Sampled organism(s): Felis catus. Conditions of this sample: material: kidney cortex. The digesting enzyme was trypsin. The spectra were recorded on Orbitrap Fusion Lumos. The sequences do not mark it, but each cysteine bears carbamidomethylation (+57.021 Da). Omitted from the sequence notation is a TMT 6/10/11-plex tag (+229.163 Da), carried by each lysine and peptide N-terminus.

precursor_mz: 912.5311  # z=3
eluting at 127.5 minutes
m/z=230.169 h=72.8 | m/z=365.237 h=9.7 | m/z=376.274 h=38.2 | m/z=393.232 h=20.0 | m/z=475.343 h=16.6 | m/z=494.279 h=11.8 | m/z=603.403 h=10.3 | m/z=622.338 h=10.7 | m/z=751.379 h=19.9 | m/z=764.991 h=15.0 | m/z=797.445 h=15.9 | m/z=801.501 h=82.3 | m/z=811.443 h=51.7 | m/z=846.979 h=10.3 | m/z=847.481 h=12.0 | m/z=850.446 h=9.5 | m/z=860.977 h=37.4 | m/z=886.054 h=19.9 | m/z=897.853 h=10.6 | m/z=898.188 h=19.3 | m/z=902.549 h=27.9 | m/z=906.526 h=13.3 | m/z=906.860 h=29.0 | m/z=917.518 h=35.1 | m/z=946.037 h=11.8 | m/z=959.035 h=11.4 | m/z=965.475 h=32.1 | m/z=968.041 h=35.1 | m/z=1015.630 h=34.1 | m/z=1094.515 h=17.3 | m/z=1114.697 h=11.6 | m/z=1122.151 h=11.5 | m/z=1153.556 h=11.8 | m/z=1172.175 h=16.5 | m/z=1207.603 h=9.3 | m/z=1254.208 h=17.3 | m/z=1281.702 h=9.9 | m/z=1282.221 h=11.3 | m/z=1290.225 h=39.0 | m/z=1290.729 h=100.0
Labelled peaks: cleaved tag at 230.169 | a1 at 365.237 | y1 at 376.274 | b1 at 393.232 | y2 at 475.343 | b2 at 494.279 | y3 at 603.403 | b4 at 622.338 | b5 at 751.379 | y10++ at 764.991 | y5 at 801.501 | b11++ at 811.443 | b6 at 850.446 | b12++ at 860.977 | y12++ at 886.054 | y6 at 902.549 | parent-H2O+++ at 906.526 | parent-NH3+++ at 906.860 | b13++ at 917.518 | b14-H2O++ at 959.035 | b7 at 965.475 | b14++ at 968.041 | y7 at 1015.630 | b8 at 1094.515 | y8 at 1114.697 | y18++ at 1172.175 | b9 at 1207.603
Proposed peptides:
* YTGAEVDELGKVLTPTQVK	0.99
Mods: only the fixed ones | Molecular formula: C115[13C]12H210N25[15N]3O37 | Mass error: -0.4 ppm | Intensity explained: 71% | Taxon: Felis catus | Order not fixed by the main ion series: G3-A4, G10-K11, P15-T16